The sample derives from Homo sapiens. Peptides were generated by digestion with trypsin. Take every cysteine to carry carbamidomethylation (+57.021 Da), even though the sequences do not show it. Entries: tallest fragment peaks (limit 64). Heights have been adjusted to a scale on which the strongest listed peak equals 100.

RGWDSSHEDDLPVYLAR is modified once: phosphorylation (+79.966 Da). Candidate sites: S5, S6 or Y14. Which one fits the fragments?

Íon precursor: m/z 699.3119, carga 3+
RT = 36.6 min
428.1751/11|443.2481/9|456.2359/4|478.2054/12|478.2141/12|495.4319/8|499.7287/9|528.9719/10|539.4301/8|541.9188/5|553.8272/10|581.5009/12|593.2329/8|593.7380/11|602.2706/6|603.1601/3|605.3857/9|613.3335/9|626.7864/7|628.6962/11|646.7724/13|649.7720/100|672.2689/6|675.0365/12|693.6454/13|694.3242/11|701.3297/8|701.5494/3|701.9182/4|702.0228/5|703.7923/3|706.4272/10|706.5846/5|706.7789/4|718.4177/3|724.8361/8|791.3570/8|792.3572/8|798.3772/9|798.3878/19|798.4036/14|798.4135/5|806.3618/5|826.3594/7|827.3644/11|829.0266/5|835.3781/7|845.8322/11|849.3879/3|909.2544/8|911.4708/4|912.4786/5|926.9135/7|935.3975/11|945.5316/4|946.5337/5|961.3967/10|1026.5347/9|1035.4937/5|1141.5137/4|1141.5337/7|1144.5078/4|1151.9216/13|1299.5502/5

So it is Y14: RGWDSSHEDDLPVY[Phospho]LAR. b8++ at 478.2054, b11++ at 649.7720 and y6 at 798.3878 will fit Y14 but will not fit S6. It is Y14, and not S5, that fits b8++ at 478.2054, b11++ at 649.7720 and y6 at 798.3878.

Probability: 0.99
Fragment matches:
b11++ 649.7720
y6 798.3878
p-NH3+++ 693.6454
b8++ 478.2054
b10++ iso1 593.7380
b16++ 961.3967
b10++ 593.2329
y13++ 791.3570
y5 701.3297
y10-H2O++ 626.7864
b7 826.3594
y9 1141.5337
b6-NH3 672.2689
b5 602.2706
y7 911.4708
y7++ 456.2359